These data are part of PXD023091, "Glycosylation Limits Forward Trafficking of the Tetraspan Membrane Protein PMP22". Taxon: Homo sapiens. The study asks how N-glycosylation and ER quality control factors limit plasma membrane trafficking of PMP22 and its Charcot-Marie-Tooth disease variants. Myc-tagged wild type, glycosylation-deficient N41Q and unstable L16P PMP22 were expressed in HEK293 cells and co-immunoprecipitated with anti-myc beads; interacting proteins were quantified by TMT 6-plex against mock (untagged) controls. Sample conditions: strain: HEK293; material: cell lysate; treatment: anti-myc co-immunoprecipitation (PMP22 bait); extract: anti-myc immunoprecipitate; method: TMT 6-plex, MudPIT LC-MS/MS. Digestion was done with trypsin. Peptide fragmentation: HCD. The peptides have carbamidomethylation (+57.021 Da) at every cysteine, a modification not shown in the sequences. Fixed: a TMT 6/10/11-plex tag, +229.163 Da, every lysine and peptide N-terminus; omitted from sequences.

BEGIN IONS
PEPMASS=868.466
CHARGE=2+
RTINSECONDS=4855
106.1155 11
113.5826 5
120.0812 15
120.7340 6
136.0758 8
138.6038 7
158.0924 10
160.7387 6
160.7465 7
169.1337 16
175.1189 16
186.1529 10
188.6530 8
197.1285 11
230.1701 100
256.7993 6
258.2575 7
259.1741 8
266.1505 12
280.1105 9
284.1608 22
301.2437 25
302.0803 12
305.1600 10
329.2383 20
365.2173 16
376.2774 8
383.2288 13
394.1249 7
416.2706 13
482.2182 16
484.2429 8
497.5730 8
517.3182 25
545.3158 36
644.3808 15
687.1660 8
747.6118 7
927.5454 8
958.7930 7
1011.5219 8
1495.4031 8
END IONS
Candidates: {"VSEVPVSVVECFR": "high"}
Modified residues: only the fixed ones
Chemical formula: C74[13C]4H127N18[15N]O23S
Share of listed intensity explained: 60%
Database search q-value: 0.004
Protein: Pre-rRNA-processing protein TSR1 homolog (TSR1, Q2NL82)
Residues whose order the peaks leave open: P5-E10, C11-F12
Fragment annotation: [(175.1189, "y1"), (482.2182, "y3"), (329.2383, "b1"), (416.2706, "b2"), (545.3158, "b3"), (644.3808, "b4"), (158.0924, "y1-NH3"), (305.1600, "y2-NH3"), (301.2437, "a1"), (517.3182, "a3"), (266.1505, "internal PVS-H2O"), (284.1608, "internal PVS"), (383.2288, "internal VPVS"), (120.0812, "immonium F"), (230.1701, "intact tag")]